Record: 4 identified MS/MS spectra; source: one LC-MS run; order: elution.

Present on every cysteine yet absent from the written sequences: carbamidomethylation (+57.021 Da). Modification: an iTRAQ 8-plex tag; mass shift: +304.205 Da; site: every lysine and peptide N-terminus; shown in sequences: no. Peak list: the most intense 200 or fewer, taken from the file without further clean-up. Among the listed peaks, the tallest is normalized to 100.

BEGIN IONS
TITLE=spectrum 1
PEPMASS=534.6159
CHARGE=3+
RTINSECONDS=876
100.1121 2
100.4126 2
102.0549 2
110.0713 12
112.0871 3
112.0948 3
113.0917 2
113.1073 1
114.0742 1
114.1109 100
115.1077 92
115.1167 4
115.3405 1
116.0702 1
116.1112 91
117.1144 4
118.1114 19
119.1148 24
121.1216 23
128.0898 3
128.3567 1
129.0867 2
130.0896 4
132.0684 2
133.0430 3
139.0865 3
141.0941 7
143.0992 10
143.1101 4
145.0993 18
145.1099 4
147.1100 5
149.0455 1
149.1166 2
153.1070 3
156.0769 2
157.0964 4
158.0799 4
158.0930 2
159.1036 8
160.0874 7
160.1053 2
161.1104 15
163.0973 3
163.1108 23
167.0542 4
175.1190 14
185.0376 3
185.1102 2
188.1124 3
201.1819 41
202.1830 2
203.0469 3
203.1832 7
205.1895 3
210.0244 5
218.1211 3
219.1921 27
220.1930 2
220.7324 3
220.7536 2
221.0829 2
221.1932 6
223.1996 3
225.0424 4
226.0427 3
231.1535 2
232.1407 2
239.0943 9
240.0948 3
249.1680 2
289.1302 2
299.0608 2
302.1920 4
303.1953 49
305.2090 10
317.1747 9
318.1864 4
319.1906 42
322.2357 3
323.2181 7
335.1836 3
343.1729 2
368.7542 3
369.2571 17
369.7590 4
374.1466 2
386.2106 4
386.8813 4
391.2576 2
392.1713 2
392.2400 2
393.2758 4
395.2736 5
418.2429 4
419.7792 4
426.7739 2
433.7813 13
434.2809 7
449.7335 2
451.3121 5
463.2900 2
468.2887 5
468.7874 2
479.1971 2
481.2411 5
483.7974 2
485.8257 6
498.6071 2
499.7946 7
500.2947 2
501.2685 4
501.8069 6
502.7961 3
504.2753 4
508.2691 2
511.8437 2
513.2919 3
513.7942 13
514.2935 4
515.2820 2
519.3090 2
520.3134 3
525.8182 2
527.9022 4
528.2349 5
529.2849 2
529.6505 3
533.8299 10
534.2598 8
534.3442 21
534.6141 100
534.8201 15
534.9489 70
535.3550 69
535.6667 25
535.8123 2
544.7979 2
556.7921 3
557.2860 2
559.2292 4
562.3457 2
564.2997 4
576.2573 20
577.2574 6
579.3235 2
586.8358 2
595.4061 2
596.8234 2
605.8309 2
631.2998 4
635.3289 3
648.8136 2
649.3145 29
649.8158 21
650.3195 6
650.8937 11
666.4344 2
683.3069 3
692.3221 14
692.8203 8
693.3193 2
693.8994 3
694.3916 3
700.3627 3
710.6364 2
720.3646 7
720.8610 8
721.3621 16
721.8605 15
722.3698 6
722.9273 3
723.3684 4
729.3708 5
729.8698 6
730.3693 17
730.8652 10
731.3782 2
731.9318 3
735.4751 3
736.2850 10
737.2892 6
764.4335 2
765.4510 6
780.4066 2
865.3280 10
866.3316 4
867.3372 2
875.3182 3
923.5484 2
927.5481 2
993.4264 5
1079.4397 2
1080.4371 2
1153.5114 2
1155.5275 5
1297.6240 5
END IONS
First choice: KECPSGCR
Confidence: high
Runners-up: n/a
Mods: only the fixed ones; Cleavages seen: 6 of 7
Fragment matches: [(102.0549, "E immonium"), (112.0871, "R-NH3 immonium"), (113.1073, "reporter ion"), (114.1109, "reporter ion"), (115.1077, "reporter ion"), (115.1167, "reporter ion"), (116.1112, "reporter ion"), (117.1144, "reporter ion"), (118.1114, "reporter ion"), (119.1148, "reporter ion"), (121.1216, "reporter ion"), (133.0430, "C(cam) immonium"), (158.0930, "y1-NH3+"), (175.1190, "y1+"), (369.2571, "b1++"), (369.7590, "b1++ M+1"), (392.1713, "y3+"), (433.7813, "b2++"), (434.2809, "b2++ M+1"), (479.1971, "y4+"), (513.7942, "b3++"), (514.2935, "b3++ M+1"), (534.6141, "parent+++"), (534.9489, "parent+++ M+1"), (559.2292, "y5-NH3+"), (576.2573, "y5+"), (577.2574, "y5+ M+1"), (605.8309, "b5++"), (736.2850, "y6+"), (737.2892, "y6+ M+1"), (865.3280, "y7+"), (866.3316, "y7+ M+1"), (867.3372, "y7+ M+2")]

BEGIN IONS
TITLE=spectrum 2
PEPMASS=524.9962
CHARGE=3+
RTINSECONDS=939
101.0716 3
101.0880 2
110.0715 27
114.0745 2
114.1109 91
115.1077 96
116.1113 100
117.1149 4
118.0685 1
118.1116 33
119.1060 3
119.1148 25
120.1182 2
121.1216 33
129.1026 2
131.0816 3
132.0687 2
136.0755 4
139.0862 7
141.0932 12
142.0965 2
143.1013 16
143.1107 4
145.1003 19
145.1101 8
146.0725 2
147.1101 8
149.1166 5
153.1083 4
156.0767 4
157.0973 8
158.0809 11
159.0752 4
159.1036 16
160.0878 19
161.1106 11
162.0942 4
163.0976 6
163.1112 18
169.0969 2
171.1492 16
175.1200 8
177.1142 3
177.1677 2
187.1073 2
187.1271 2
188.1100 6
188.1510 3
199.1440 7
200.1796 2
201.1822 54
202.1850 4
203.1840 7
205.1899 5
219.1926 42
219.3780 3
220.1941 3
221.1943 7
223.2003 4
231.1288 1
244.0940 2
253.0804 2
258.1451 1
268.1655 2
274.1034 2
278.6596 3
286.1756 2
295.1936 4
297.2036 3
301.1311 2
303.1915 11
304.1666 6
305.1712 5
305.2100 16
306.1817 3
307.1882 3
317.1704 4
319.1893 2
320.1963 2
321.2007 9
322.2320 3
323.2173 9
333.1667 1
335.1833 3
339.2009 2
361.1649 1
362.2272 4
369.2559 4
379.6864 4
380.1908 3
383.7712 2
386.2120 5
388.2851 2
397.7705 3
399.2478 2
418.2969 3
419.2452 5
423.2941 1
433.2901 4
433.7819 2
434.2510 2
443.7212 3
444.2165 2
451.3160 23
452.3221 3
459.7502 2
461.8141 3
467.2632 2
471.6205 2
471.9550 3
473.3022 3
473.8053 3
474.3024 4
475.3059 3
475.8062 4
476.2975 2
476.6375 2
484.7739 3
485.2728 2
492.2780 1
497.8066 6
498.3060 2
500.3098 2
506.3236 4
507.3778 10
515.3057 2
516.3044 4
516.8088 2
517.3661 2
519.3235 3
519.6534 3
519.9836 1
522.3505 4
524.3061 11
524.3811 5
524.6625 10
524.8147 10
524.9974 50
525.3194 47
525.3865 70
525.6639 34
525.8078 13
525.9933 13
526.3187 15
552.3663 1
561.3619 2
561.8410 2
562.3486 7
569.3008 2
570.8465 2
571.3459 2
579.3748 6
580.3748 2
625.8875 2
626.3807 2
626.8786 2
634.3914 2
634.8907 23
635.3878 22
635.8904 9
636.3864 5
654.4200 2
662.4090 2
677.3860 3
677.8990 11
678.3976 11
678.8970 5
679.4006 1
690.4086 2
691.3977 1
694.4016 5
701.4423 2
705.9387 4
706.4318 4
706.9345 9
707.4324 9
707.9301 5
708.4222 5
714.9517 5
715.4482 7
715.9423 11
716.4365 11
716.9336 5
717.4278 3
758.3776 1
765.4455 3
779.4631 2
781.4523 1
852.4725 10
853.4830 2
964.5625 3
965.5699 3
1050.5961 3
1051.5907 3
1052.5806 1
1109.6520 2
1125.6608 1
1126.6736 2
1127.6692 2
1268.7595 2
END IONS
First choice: GKAEGAK
Confidence: high
Runners-up: n/a
Mods: only the fixed ones; Cleavages seen: 6 of 6
Fragment matches: [(114.1109, "reporter ion"), (115.1077, "reporter ion"), (116.1113, "reporter ion"), (117.1149, "reporter ion"), (118.1116, "reporter ion"), (119.1060, "reporter ion"), (119.1148, "reporter ion"), (120.1182, "reporter ion"), (121.1216, "reporter ion"), (305.2100, "whole tag"), (362.2272, "b1+"), (397.7705, "b2++"), (433.2901, "b3++"), (451.3160, "y1+"), (452.3221, "y1+ M+1"), (497.8066, "b4++"), (498.3060, "b4++ M+1"), (519.3235, "parent-NH3+++"), (519.6534, "parent-NH3+++ M+1"), (519.9836, "parent-NH3+++ M+2"), (522.3505, "y2+"), (524.9974, "parent+++"), (561.3619, "y3-H2O+"), (561.8410, "b6++"), (562.3486, "y3-NH3+"), (579.3748, "y3+"), (580.3748, "y3+ M+1"), (690.4086, "y4-H2O+"), (691.3977, "y4-NH3+"), (708.4222, "y4+"), (779.4631, "y5+")]

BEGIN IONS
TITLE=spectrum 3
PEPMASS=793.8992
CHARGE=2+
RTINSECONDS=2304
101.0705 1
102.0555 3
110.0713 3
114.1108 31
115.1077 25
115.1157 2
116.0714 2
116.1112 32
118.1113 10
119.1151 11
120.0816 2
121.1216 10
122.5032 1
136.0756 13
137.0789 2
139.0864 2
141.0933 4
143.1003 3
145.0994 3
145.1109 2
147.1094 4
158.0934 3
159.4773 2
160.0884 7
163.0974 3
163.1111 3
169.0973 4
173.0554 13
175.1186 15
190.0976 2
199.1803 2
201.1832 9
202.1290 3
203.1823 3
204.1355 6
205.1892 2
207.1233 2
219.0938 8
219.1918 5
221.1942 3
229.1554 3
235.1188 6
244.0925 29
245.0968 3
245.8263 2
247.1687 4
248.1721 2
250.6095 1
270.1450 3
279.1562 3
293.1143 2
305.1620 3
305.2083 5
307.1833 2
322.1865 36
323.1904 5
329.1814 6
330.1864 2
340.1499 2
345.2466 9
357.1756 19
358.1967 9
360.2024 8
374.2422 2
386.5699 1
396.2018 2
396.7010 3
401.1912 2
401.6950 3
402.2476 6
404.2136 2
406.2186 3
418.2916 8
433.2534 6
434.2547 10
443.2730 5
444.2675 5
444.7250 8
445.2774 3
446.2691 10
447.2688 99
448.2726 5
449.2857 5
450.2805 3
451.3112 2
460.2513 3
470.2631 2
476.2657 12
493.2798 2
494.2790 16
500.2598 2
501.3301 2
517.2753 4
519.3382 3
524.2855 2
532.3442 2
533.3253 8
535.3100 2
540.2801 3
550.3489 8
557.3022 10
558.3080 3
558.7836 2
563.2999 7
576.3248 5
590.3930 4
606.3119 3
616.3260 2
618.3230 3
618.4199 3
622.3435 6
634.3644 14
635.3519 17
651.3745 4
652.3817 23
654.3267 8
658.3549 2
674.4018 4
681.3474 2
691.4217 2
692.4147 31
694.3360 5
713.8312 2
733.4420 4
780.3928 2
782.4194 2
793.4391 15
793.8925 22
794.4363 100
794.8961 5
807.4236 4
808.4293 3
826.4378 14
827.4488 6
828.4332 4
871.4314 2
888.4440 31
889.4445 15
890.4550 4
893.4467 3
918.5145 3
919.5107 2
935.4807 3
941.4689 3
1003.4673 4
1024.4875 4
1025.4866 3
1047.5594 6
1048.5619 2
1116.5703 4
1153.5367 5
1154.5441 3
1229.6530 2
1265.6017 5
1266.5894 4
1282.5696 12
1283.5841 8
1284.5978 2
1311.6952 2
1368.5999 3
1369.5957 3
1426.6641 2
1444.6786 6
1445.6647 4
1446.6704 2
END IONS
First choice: EEMLQSQDFR
Confidence: high
Runners-up: n/a
Mods: only the fixed ones; Cleavages seen: 7 of 9
Fragment matches: [(101.0705, "Q immonium"), (102.0555, "E immonium"), (114.1108, "reporter ion"), (115.1077, "reporter ion"), (115.1157, "reporter ion"), (116.1112, "reporter ion"), (118.1113, "reporter ion"), (119.1151, "reporter ion"), (121.1216, "reporter ion"), (158.0934, "y1-NH3+"), (175.1186, "y1+"), (305.1620, "y2-NH3+"), (322.1865, "y2+"), (323.1904, "y2+ M+1"), (434.2547, "b1+"), (535.3100, "a2+"), (563.2999, "b2+"), (694.3360, "b3+"), (793.8925, "parent++"), (807.4236, "b4+"), (808.4293, "b4+ M+1"), (893.4467, "y7+"), (935.4807, "b5+"), (1024.4875, "y8+"), (1025.4866, "y8+ M+1"), (1153.5367, "y9+"), (1154.5441, "y9+ M+1"), (1265.6017, "b8+")]

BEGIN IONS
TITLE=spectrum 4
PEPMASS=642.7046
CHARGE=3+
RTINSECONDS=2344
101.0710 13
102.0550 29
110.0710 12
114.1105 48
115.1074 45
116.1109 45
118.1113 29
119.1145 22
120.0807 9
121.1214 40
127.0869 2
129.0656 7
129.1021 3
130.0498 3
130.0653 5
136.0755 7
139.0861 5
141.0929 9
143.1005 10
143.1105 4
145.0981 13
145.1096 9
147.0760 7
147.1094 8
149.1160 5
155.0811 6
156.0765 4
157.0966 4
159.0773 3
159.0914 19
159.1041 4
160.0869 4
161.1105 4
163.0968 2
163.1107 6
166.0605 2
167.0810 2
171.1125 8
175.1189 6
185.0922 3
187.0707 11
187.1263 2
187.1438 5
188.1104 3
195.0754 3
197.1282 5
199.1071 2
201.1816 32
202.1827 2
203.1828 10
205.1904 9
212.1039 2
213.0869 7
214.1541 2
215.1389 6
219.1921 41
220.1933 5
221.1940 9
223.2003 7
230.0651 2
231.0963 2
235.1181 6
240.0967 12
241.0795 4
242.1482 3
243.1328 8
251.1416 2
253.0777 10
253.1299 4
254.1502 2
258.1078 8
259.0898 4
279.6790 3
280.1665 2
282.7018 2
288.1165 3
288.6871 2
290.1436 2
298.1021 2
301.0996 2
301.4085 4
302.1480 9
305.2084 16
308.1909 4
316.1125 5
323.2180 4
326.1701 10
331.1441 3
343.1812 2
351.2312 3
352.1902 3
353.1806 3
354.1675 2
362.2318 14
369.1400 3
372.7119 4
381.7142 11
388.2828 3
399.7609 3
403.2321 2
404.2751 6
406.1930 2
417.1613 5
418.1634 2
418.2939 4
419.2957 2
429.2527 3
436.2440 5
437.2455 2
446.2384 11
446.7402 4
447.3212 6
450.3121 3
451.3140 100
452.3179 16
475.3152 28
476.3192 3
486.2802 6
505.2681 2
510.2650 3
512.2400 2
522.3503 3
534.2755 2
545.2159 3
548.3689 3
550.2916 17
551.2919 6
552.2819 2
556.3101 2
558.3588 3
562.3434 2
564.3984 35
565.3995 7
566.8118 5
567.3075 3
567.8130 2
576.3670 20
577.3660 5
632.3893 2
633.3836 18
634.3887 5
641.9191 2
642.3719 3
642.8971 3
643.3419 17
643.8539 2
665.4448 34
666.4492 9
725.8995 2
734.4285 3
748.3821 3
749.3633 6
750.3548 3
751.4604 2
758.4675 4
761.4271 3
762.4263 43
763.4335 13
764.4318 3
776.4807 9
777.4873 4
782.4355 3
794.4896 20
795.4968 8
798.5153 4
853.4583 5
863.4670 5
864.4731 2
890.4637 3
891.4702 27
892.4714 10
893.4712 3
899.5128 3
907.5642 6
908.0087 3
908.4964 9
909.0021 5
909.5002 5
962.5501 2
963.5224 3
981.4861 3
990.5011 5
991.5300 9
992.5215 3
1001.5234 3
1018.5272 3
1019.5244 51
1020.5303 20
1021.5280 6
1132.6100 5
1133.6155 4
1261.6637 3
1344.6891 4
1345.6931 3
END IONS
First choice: GLTGEEQLETLK
Confidence: very high
Runners-up: n/a
Mods: only the fixed ones; Cleavages seen: 11 of 11
Fragment matches: [(101.0710, "Q immonium"), (102.0550, "E immonium"), (114.1105, "reporter ion"), (115.1074, "reporter ion"), (116.1109, "reporter ion"), (118.1113, "reporter ion"), (119.1145, "reporter ion"), (121.1214, "reporter ion"), (159.0773, "int. TG"), (187.0707, "int. GE"), (187.1438, "int. LT-CO"), (197.1282, "int. LT-H2O"), (213.0869, "int. ET-H2O"), (214.1541, "int. QL-CO"), (215.1389, "int. LT"), (231.0963, "int. ET"), (240.0967, "int. EQ-H2O"), (241.0795, "int. EE-H2O"), (242.1482, "int. QL"), (243.1328, "int. LE"), (258.1078, "int. EQ"), (259.0898, "int. EE"), (282.7018, "y2++"), (288.1165, "int. TGE"), (298.1021, "int. GEE-H2O"), (305.2084, "whole tag"), (316.1125, "int. GEE"), (362.2318, "b1+"), (417.1613, "int. TGEE"), (418.1634, "int. TGEE M+1"), (447.3212, "a2+"), (451.3140, "y1+"), (452.3179, "y1+ M+1"), (475.3152, "b2+"), (476.3192, "b2+ M+1"), (548.3689, "a3+"), (564.3984, "y2+"), (565.3995, "y2+ M+1"), (576.3670, "b3+"), (577.3660, "b3+ M+1"), (633.3836, "b4+"), (634.3887, "b4+ M+1"), (665.4448, "y3+"), (666.4492, "y3+ M+1"), (734.4285, "a5+"), (762.4263, "b5+"), (763.4335, "b5+ M+1"), (764.4318, "b5+ M+2"), (776.4807, "y4-H2O+"), (777.4873, "y4-H2O+ M+1"), (794.4896, "y4+"), (795.4968, "y4+ M+1"), (863.4670, "a6+"), (864.4731, "a6+ M+1"), (891.4702, "b6+"), (892.4714, "b6+ M+1"), (893.4712, "b6+ M+2"), (907.5642, "y5+"), (991.5300, "a7+"), (1001.5234, "b7-H2O+"), (1019.5244, "b7+"), (1020.5303, "b7+ M+1"), (1021.5280, "b7+ M+2"), (1132.6100, "b8+"), (1133.6155, "b8+ M+1"), (1344.6891, "b10-H2O+"), (1345.6931, "b10-H2O+ M+1")]

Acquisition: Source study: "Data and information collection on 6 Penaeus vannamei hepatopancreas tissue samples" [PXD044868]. Taxonomy: Penaeus vannamei. The sample: material: hepatopancreas; treatment: white spot syndrome virus infection; time: 12 h post infection. The sample was digested using trypsin. MS instrument: Q Exactive HF.